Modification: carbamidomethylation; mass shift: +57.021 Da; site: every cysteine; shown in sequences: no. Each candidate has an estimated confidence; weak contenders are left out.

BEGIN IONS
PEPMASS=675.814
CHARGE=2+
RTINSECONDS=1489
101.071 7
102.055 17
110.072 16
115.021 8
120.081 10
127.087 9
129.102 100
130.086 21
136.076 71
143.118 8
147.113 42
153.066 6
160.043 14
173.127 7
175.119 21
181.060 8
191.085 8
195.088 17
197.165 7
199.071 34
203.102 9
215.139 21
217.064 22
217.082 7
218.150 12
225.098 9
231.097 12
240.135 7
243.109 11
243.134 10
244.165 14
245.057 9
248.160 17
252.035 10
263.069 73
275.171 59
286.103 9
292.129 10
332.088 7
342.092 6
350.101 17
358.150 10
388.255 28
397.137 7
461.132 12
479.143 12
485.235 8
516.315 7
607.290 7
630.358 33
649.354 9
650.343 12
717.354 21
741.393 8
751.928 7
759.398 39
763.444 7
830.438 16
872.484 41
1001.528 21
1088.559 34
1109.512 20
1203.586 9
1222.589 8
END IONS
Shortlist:
* M(+15.99)DSELENQIGAK [0.99]
Mods: oxidation on M1 | Theoretical neutral mass: 1349.6133 Da | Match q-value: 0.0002 | Measured neutral mass: 1349.613 Da | Stretches of unproven order: none
Ion assignments: imm Q at 101.071, imm E at 102.055, y1-H2O at 129.102, y1-NH3 at 130.086, y1 at 147.113, b2-CH4SO at 199.071, internal EL-CO at 215.139, internal SE at 217.082, y2 at 218.150, internal NQ at 243.109, internal EL at 243.134, b2-H2O at 245.057, b2 at 263.069, y3 at 275.171, b3-CH4SO at 286.103, b3-H2O at 332.088, b3 at 350.101, y4 at 388.255, b4-H2O at 461.132, b4 at 479.143, internal LENQ at 485.235, y5 at 516.315, y6 at 630.358, y7-H2O at 741.393, y7 at 759.398, y8 at 872.484, y9 at 1001.528, y10 at 1088.559, y11 at 1203.586

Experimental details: Sample origin: Nicotiana benthamiana. Sample conditions: material: leaf GFP affinity capture eluate; extract: GFP-Trap pull-down, in-gel trypsin digest. Enzymatic digestion was performed using trypsin. Analysis was carried out on Q Exactive.